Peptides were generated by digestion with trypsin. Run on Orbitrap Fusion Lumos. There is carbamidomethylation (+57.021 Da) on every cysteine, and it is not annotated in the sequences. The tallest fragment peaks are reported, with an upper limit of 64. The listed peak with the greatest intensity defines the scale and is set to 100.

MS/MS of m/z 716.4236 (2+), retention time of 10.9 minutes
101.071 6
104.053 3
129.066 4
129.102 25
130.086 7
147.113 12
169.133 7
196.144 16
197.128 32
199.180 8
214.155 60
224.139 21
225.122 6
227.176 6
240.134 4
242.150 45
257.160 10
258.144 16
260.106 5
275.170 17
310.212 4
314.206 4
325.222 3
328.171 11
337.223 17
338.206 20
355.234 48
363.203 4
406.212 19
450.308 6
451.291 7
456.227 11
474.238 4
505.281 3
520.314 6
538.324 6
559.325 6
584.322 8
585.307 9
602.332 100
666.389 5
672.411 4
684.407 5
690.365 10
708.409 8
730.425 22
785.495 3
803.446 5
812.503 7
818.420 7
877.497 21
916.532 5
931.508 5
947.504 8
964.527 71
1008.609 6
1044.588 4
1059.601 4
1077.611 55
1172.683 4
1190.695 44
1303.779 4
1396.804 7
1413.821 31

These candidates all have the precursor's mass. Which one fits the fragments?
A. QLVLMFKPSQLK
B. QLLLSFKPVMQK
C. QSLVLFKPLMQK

QLLLSFKPVMQK, labeled B. Matching the b and y ions to the spectrum gives 5 for A, 13 for B and 4 for C.

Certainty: 99%
Assignments:
m/z 147.113: y1 +K
m/z 275.170: y2 +Q
m/z 406.212: y3 +M
m/z 505.281: y4 +V
m/z 602.332: y5 +P
m/z 730.425: y6 +K
m/z 877.497: y7 +F
m/z 964.527: y8 +S
m/z 1077.611: y9 +L
m/z 1190.695: y10 +L
m/z 1303.779: y11 +L
m/z 242.150: b2 +QL
m/z 355.234: b3 +L
m/z 129.102: y1-H2O
m/z 130.086: y1-NH3
m/z 257.160: y2-H2O
m/z 258.144: y2-NH3
m/z 585.307: y5-NH3
m/z 947.504: y8-NH3
m/z 1059.601: y9-H2O
m/z 1172.683: y10-H2O
m/z 224.139: b2-H2O
m/z 225.122: b2-NH3
m/z 337.223: b3-H2O
m/z 338.206: b3-NH3
m/z 450.308: b4-H2O
m/z 451.291: b4-NH3
m/z 538.324: b5-NH3
m/z 684.407: b6-H2O
m/z 812.503: b7-H2O
m/z 101.071: a1
m/z 214.155: a2
m/z 169.133: int. PV-CO
m/z 197.128: int. PV
m/z 199.180: int. LL-CO
m/z 227.176: int. LL
m/z 260.106: int. MQ
m/z 314.206: int. LLS
m/z 325.222: int. KPV
m/z 328.171: int. PVM
m/z 363.203: int. SFK
m/z 456.227: int. PVMQ
m/z 104.053: M immonium